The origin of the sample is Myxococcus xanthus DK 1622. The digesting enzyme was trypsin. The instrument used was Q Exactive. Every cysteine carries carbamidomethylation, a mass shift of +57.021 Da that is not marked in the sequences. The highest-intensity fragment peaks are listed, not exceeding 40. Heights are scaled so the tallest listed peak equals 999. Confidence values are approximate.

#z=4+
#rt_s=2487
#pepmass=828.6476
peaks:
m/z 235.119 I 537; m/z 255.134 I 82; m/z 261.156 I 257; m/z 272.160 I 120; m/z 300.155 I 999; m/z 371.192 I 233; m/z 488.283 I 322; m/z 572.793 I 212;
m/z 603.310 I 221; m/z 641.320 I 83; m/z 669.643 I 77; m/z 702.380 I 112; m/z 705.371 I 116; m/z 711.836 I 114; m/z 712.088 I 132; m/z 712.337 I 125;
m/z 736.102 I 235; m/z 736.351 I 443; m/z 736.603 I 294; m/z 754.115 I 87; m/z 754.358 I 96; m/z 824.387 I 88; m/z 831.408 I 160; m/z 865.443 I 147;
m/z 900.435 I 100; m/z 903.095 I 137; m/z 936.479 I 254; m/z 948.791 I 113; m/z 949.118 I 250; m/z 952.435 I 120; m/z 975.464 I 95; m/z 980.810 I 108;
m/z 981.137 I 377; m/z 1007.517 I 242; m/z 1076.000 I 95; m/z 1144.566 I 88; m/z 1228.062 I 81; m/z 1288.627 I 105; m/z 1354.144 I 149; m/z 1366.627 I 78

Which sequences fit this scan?
DALAPHMSAETLEFHHDKHHAAYVN[+0.9840]NLNK (highly likely)

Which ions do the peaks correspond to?
261.156 y2+ | 488.283 y4+ | 603.310 y5+ | 702.380 y6+ | 865.443 y7+ | 936.479 y8+ | 1007.517 y9+ | 1144.566 y10+ | 572.793 y10++ | 641.320 y11++ | 705.371 y12++ | 831.408 y14++ | 1288.627 y22++ | 1354.144 y23++ | 903.095 y23+++ | 948.791 y24+++ | 981.137 y25+++ | 300.155 b3+ | 371.192 b4+ | 736.351 b7+ | 1366.627 b13+ | 1076.000 b19-NH3++ | 272.160 a3+ | 824.387 prec-NH3++++ | 235.119 PH internal | 949.118 y24+++ M+1

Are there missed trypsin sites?
The sequence shows 1: after K18.

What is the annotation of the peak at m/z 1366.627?
It is b13+ at m/z 1366.627: the first 13 residues (DALAPHMSAETLE), charge 1+.

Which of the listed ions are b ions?
b3, b4, b7 and b13.